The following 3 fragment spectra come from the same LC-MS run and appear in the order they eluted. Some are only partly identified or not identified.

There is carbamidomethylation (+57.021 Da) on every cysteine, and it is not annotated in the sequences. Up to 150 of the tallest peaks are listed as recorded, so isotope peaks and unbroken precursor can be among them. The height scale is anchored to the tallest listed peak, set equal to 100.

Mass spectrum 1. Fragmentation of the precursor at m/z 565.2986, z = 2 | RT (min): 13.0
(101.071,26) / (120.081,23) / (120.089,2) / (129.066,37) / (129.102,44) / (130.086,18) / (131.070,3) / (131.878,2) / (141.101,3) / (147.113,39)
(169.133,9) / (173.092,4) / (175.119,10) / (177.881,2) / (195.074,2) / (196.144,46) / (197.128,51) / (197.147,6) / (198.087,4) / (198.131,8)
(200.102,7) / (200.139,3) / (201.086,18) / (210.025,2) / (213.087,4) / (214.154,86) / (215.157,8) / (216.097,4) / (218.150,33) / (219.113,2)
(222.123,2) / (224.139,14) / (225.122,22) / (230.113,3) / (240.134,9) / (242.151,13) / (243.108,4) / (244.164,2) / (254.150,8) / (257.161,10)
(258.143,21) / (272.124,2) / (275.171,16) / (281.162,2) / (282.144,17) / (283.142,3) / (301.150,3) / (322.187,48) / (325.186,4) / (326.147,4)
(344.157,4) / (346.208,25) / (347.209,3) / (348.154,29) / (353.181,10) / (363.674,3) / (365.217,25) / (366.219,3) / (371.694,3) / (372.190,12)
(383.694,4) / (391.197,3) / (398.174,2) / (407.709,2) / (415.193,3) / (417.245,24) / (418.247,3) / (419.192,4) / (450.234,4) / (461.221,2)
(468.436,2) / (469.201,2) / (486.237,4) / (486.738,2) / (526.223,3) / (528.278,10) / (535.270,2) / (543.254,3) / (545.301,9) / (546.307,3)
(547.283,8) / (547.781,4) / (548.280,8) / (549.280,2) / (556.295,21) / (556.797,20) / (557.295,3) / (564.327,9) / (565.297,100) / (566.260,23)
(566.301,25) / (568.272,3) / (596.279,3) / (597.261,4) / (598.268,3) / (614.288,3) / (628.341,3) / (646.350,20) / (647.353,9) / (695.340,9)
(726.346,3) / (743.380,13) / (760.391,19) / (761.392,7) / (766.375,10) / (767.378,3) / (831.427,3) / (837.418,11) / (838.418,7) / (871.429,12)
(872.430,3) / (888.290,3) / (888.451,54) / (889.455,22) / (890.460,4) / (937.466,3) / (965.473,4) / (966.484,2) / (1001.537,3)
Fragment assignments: 147.11 -> y1 | 275.17 -> y2 | 346.21 -> y3 | 417.25 -> y4 | 545.30 -> y5 | 646.35 -> y6 | 760.39 -> y7 | 831.43 -> y8 | 888.45 -> y9 | 1001.54 -> y10 | 242.15 -> b2 | 129.10 -> y1-H2O | 130.09 -> y1-NH3 | 257.16 -> y2-H2O | 258.14 -> y2-NH3 | 528.28 -> y5-NH3 | 628.34 -> y6-H2O | 371.69 -> y7-H2O^2 | 372.19 -> y7-NH3^2 | 407.71 -> y8-NH3^2 | 871.43 -> y9-NH3 | 224.14 -> b2-H2O | 225.12 -> b2-NH3 | 281.16 -> b3-H2O | 282.14 -> b3-NH3 | 353.18 -> b4-NH3 | 568.27 -> b6-NH3 | 695.34 -> b7-H2O | 766.38 -> b8-H2O | 837.42 -> b9-H2O | 965.47 -> b10-H2O | 101.07 -> a1 | 214.15 -> a2 | 556.30 -> prec-H2O^2 | 565.30 -> prec^2 | 129.07 -> internal GA | 198.09 -> internal NT-H2O | 200.10 -> internal QA | 216.10 -> internal NT | 230.11 -> internal TQ | 243.11 -> internal GAN | 283.14 -> internal TQA-H2O | 301.15 -> internal TQA | 326.15 -> internal NTQ-H2O | 344.16 -> internal NTQ | 415.19 -> internal ANTQ | 215.16 -> a2 isotope | 347.21 -> y3 isotope | 418.25 -> y4 isotope | 546.31 -> y5 isotope | 556.80 -> prec-H2O^2 isotope | 557.30 -> prec-H2O^2 2nd isotope | 647.35 -> y6 isotope | 761.39 -> y7 isotope | 767.38 -> b8-H2O isotope | 838.42 -> b9-H2O isotope | 872.43 -> y9-NH3 isotope | 889.46 -> y9 isotope | 890.46 -> y9 2nd isotope | 966.48 -> b10-H2O isotope
Putative peptide: QIGANTQAAQK (prob. 99%)
Modified residues: none; Monoisotopic mass: 1128.5887 Da; Intensity explained: 63%; Backbone bonds with an ion: 10 of 10; Source protein: Liver carboxylesterase 1 (CES1, P23141); Organism: Homo sapiens; Measured neutral mass: 1128.583 Da

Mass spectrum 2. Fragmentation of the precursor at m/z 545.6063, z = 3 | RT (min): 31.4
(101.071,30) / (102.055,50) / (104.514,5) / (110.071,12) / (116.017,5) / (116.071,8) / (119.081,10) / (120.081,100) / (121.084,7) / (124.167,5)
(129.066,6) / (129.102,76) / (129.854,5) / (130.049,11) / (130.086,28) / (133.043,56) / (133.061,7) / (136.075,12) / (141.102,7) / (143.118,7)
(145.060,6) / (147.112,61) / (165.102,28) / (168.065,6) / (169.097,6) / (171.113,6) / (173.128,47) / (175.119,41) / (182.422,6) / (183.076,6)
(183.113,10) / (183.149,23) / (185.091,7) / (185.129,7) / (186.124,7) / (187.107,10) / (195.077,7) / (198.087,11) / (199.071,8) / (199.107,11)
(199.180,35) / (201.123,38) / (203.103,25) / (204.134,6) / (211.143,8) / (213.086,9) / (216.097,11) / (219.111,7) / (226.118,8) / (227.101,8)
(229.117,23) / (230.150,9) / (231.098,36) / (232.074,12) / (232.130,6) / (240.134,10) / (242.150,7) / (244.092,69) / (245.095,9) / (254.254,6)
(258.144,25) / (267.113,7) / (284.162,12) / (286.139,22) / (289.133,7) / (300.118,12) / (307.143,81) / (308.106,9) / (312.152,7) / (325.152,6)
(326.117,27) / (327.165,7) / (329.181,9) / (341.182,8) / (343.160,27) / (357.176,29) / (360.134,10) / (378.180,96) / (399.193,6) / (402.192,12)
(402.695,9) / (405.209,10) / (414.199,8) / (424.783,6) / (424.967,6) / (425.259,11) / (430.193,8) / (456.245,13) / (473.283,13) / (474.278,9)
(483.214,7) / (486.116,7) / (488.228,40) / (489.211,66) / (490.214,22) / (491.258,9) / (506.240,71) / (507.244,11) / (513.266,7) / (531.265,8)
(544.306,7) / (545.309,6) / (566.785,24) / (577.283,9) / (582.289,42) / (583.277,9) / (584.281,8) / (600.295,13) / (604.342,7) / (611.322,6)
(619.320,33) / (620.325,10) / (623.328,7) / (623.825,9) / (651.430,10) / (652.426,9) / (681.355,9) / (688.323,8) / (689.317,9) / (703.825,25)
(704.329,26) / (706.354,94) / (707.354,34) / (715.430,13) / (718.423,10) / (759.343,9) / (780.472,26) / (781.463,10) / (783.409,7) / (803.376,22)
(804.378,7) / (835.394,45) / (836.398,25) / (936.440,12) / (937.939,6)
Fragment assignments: 147.11 -> y1 | 307.14 -> y2 | 378.18 -> y3 | 506.24 -> y4 | 619.32 -> y5 | 706.35 -> y6 | 835.39 -> y7 | 936.44 -> y8 | 343.16 -> b3 | 456.25 -> b4 | 513.27 -> b5 | 600.30 -> b6 | 129.10 -> y1-H2O | 130.09 -> y1-NH3 | 289.13 -> y2-H2O | 488.23 -> y4-H2O | 489.21 -> y4-NH3 | 325.15 -> b3-H2O | 582.29 -> b6-H2O | 583.28 -> b6-NH3 | 681.36 -> b7-H2O | 187.11 -> a2 | 240.13 -> internal IGS-H2O | 258.14 -> internal IGS | 329.18 -> internal SIQ | 357.18 -> internal N[Deamidated]QI | 360.13 -> internal QAC | 414.20 -> internal N[Deamidated]QIG | 101.07 -> Imm-Q | 102.06 -> Imm-E | 133.04 -> Imm-C(cam) | 490.21 -> y4-NH3 isotope | 507.24 -> y4 isotope | 620.33 -> y5 isotope | 707.35 -> y6 isotope | 836.40 -> y7 isotope
Putative peptide: VN[Deamidated]QIGSVTESIQACK (prob. 75%) / VNQ[Deamidated]IGSVTESIQACK (prob. 10%) / VNQ[Deamidated]IGSVTESLQACK (prob. 10%)
Measured neutral mass: 1633.797 Da

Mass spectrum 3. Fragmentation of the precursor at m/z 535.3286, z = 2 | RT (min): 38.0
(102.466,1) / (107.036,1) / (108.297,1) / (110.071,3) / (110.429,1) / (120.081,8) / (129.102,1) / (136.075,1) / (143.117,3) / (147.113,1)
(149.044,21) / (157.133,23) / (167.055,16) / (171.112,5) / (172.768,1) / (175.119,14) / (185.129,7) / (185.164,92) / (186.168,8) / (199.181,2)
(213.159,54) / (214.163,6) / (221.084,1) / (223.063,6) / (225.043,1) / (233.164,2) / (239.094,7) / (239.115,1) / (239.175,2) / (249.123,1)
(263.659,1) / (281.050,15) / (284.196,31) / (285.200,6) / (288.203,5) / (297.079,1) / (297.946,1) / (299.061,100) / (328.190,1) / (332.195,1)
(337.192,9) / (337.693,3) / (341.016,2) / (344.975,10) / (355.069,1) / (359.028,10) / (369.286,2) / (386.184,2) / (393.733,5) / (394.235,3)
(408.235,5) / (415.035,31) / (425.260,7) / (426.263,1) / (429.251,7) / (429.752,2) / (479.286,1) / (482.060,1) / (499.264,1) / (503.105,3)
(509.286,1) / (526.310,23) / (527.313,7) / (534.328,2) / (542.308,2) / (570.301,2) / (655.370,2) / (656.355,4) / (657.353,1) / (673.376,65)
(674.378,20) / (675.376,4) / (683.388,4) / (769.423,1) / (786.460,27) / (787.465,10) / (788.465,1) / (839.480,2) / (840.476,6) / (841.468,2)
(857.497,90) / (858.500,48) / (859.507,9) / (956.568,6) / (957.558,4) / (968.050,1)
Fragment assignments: 175.12 -> y1 | 288.20 -> y2 | 425.26 -> y3 | 526.31 -> y4 | 263.66 -> y4^2 | 673.38 -> y5 | 337.19 -> y5^2 | 786.46 -> y6 | 393.73 -> y6^2 | 857.50 -> y7 | 429.25 -> y7^2 | 956.57 -> y8 | 213.16 -> b2 | 284.20 -> b3 | 408.24 -> y3-NH3 | 509.29 -> y4-NH3 | 655.37 -> y5-H2O | 656.36 -> y5-NH3 | 328.19 -> y5-H2O^2 | 839.48 -> y7-H2O | 840.48 -> y7-NH3 | 185.16 -> a2 | 143.12 -> internal VA-CO | 157.13 -> internal AI-CO | 171.11 -> internal VA | 185.13 -> internal AI | 239.12 -> internal TH | 249.12 -> internal FT | 332.20 -> internal AIF | 386.18 -> internal FTH | 499.26 -> internal IFTH | 110.07 -> Imm-H | 120.08 -> Imm-F | 186.17 -> a2 isotope | 214.16 -> b2 isotope | 285.20 -> b3 isotope | 337.69 -> y5^2 isotope | 394.24 -> y6^2 isotope | 426.26 -> y3 isotope | 429.75 -> y7^2 isotope | 527.31 -> y4 isotope | 657.35 -> y5-NH3 isotope | 674.38 -> y5 isotope | 675.38 -> y5 2nd isotope | 787.47 -> y6 isotope | 788.47 -> y6 2nd isotope | 858.50 -> y7 isotope | 859.51 -> y7 2nd isotope
Putative peptide: LVAIFTHLR (prob. 99%)
Modified residues: none; Monoisotopic mass: 1068.6444 Da; Intensity explained: 71%; Backbone bonds with an ion: 8 of 8; Source protein: Cytoplasmic dynein 1 heavy chain 1 (DYNC1H1, Q14204); Organism: Homo sapiens; Measured neutral mass: 1068.643 Da

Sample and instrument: Source organism: Homo sapiens. Conditions of this sample: run type: fraction series; strain: MHCC97H; material: cells; health: hepatocellular carcinoma; method: Q Exactive, data-dependent LC-MS/MS. Dissociation method: HCD.